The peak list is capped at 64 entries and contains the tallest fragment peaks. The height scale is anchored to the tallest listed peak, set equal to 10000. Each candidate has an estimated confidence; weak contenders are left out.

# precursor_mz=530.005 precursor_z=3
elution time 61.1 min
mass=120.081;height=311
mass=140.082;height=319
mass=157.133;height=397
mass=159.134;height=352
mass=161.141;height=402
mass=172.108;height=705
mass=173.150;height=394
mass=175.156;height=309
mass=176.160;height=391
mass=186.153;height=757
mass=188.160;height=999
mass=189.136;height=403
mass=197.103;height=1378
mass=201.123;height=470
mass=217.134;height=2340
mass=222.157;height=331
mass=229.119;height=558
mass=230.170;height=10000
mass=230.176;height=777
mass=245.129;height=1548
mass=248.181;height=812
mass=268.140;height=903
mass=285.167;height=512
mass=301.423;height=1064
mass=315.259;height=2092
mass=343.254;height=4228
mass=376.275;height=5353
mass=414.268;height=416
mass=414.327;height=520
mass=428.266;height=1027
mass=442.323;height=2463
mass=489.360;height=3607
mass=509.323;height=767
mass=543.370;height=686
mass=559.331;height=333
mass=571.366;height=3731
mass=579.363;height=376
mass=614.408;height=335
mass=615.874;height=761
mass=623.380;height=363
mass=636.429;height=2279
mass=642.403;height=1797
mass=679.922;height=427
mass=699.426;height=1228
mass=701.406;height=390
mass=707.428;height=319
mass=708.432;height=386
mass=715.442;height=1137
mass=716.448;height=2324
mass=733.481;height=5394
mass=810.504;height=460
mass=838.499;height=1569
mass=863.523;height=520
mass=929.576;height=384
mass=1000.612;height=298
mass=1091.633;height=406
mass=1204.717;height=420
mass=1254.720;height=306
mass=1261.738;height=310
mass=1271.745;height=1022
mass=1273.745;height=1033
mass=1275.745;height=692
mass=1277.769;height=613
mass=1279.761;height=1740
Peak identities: y1 at 376.275 | y2 at 489.360 | y3 at 636.429 | y4 at 733.481 | y7++ at 509.323 | y9++ at 623.380 | b1 at 343.254 | b2 at 442.323 | b3 at 571.366 | b4 at 642.403 | b5 at 699.426 | b6++ at 428.266 | y4-NH3 at 716.448 | y6-NH3 at 929.576 | y7-NH3 at 1000.612 | b6-NH3 at 838.499 | a1 at 315.259 | a2 at 414.327 | a3 at 543.370 | a4 at 614.408 | int VE-CO at 201.123 | int PF-CO at 217.134 | int VE at 229.119 | int PF at 245.129 | int AGR at 285.167 | F immonium at 120.081 | whole tag at 230.170
Candidate: [+229.1629]-LVEAGRPFIK[+229.1629] (prob. 0.99)
Mods: a TMT 6/10/11-plex tag on the N-terminus and a TMT 6/10/11-plex tag on K10; Intensity explained: 71%; Cleavages seen: 9 of 9; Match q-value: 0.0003; Protein: Short/branched chain specific acyl-CoA dehydrogenase, mitochondrial (Acadsb, Q9DBL1); Residues: 356-365; Residues whose order the peaks leave open: none

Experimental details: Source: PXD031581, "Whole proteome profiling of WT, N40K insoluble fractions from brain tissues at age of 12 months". Species: Mus musculus. Experimental condition: run type: fraction series; material: hippocampus; time: 12 months of age; extract: RIPA-insoluble fraction (8 M urea, 2% SDS); tmt mix: wild type and N40K transgenic; fraction: 29. Digestion of the proteins employed trypsin. The spectra come from Q Exactive HF, and fragmentation was by HCD.